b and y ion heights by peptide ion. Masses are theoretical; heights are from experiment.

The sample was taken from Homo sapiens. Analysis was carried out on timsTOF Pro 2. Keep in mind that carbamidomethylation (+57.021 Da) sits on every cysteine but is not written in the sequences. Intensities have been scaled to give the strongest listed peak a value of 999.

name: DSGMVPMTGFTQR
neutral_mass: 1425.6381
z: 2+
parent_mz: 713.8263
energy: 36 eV
peaks:
  391.128: 710  # b(4)
  608.315: 105  # y(5)
  709.363: 561  # y(6)
  840.403: 543  # y(7)
  937.456: 999  # y(8)
  1036.524: 210  # y(9)

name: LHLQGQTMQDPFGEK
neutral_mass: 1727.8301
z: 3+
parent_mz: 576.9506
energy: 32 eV
peaks:
  251.150: 508  # b(2)
  333.177: 407  # y(3)
  364.234: 437  # b(3)
  389.714: 574  # b(7)^2
  480.245: 317  # y(4)
  492.293: 616  # b(4)
  549.314: 221  # b(5)
  577.298: 999  # y(5)
  677.373: 323  # b(6)
  692.325: 203  # y(6)
  778.421: 449  # b(7)
  820.384: 694  # y(7)
  951.424: 287  # y(8)
  1052.472: 263  # y(9)

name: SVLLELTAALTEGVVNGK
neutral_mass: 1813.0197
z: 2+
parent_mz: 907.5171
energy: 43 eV
peaks:
  413.276: 999  # b(4)
  417.246: 767  # y(4)
  542.318: 503  # b(5)
  573.336: 596  # y(6)
  655.403: 333  # b(6)
  702.378: 496  # y(7)
  756.450: 581  # b(7)
  803.426: 767  # y(8)
  898.524: 70  # b(9)
  916.510: 527  # y(9)
  987.547: 681  # y(10)
  1011.608: 426  # b(10)
  1058.584: 465  # y(11)
  1159.632: 558  # y(12)
  1272.716: 341  # y(13)

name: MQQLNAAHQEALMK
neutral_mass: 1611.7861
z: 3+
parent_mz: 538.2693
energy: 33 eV
peaks:
  278.153: 719  # y(2)
  428.721: 308  # y(7)^2
  462.274: 831  # y(4)
  464.239: 486  # y(8)^2
  556.779: 859  # y(10)^2
  591.317: 458  # y(5)
  613.322: 794  # y(11)^2
  615.292: 551  # b(5)
  719.376: 999  # y(6)
  741.380: 448  # y(13)^2
  856.435: 392  # y(7)
  927.472: 738  # y(8)
  998.509: 345  # y(9)

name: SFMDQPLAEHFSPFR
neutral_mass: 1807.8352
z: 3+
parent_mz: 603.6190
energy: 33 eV
peaks:
  235.108: 506  # b(2)
  395.703: 400  # y(6)^2
  495.743: 606  # y(8)^2
  506.272: 556  # y(4)
  552.285: 506  # y(9)^2
  600.812: 693  # y(10)^2
  653.341: 319  # y(5)
  706.286: 56  # b(6)
  787.875: 418  # y(13)^2
  790.399: 512  # y(6)
  919.442: 393  # y(7)
  990.479: 487  # y(8)
  1103.563: 156  # y(9)
  1200.616: 999  # y(10)
  1443.702: 119  # y(12)

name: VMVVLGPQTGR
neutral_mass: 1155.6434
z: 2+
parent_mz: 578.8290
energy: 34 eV
peaks:
  231.116: 575  # b(2)
  330.185: 801  # b(3)
  333.188: 389  # y(3)
  429.253: 293  # b(4)
  461.247: 222  # y(4)
  542.337: 234  # b(5)
  558.299: 254  # y(5)
  599.359: 166  # b(6)
  615.321: 956  # y(6)
  728.405: 999  # y(7)
  827.473: 377  # y(8)
  926.542: 476  # y(9)
  1057.582: 83  # y(10)

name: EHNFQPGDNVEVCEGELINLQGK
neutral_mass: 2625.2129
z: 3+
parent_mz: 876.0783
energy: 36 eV
peaks:
  332.193: 216  # y(3)
  381.152: 179  # b(3)
  445.277: 150  # y(4)
  520.215: 304  # b(9)^2
  528.220: 318  # b(4)
  559.320: 223  # y(5)
  569.749: 304  # b(10)^2
  630.816: 999  # y(11)^2
  634.271: 326  # b(11)^2
  656.279: 241  # b(5)
  672.404: 274  # y(6)
  683.805: 245  # b(12)^2
  744.872: 263  # y(13)^2
  763.820: 351  # b(13)^2
  785.488: 190  # y(7)
  828.341: 296  # b(14)^2
  856.852: 380  # b(15)^2
  914.531: 135  # y(8)
  921.373: 289  # b(16)^2
  971.552: 209  # y(9)
  977.915: 245  # b(17)^2
  985.978: 293  # y(18)^2
  1034.458: 311  # b(18)^2
  1100.595: 249  # y(10)
  1123.542: 110  # y(20)^2
  1148.021: 249  # b(20)^2
  1260.625: 249  # y(11)
  1267.534: 190  # b(11)
  1359.694: 33  # y(12)
  1366.602: 95  # b(12)

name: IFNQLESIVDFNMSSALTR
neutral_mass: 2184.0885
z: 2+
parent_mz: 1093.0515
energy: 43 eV
peaks:
  261.160: 999  # b(2)
  375.203: 703  # b(3)
  460.288: 449  # y(4)
  503.261: 214  # b(4)
  616.345: 479  # b(5)
  634.352: 703  # y(6)
  745.388: 265  # b(6)
  832.420: 265  # b(7)
  879.435: 816  # y(8)
  945.504: 510  # b(8)
  1026.504: 520  # y(9)
  1044.572: 275  # b(9)
  1141.531: 275  # y(10)
  1240.599: 550  # y(11)
  1353.683: 408  # y(12)
  1569.758: 92  # y(14)

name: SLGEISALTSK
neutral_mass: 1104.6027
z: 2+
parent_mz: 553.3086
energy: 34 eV
peaks:
  201.123: 726  # b(2)
  335.193: 999  # y(3)
  387.187: 363  # b(4)
  448.277: 950  # y(4)
  519.314: 440  # y(5)
  606.346: 552  # y(6)
  719.430: 559  # y(7)
  848.472: 664  # y(8)
  905.494: 894  # y(9)
  1018.578: 314  # y(10)

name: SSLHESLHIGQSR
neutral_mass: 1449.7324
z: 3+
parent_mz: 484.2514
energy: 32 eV
peaks:
  390.210: 700  # y(3)
  447.231: 921  # y(4)
  554.257: 661  # b(5)
  560.315: 739  # y(5)
  641.289: 363  # b(6)
  697.374: 714  # y(6)
  810.458: 610  # y(7)
  897.490: 999  # y(8)